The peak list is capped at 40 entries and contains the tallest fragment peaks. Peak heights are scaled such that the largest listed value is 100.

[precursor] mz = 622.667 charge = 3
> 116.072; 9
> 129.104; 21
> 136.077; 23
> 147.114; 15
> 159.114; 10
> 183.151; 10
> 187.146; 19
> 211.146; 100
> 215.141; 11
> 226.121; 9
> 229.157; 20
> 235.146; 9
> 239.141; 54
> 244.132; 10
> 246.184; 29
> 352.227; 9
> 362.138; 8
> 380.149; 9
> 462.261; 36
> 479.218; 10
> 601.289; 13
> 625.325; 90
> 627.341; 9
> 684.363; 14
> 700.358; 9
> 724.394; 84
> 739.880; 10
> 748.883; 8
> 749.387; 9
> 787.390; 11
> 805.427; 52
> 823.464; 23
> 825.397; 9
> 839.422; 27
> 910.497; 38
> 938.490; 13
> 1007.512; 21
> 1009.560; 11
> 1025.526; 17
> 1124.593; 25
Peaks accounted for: 116.072: a_1; 129.104: y_1-H2O; 136.077: Y immonium; 147.114: y_1; 229.157: a_2; 239.141: b_2-H2O; 244.132: internal DK; 246.184: y_2; 352.227: b_3-H2O; 362.138: internal YSE-H2O; 380.149: internal YSE; 462.261: y_4; 479.218: internal VYSE; 625.325: y_5; 684.363: y_12 2+; 724.394: y_6; 739.880: y_13-H2O 2+; 748.883: y_13 2+; 749.387: y_13 2+ iso1; 805.427: y_14 2+; 823.464: y_7; 839.422: b_7-H2O; 910.497: y_8; 938.490: b_8-H2O; 1009.560: y_9; 1025.526: b_9-H2O; 1124.593: y_10
Call: [Acetyl]-TLLEDKDVSVVYSEVK
Estimated confidence: 99%
Cleavages seen: 12 of 15
From protein: Fc receptor-like protein 4 (FCRL4, Q96PJ5)
Protein's organism: Homo sapiens
Residues whose order the peaks leave open: T1-L2, D5-K6, S13-E14

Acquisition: Sampled organism(s): Homo sapiens. Protease for the digest: trypsin. Fragmentation was carried out by HCD.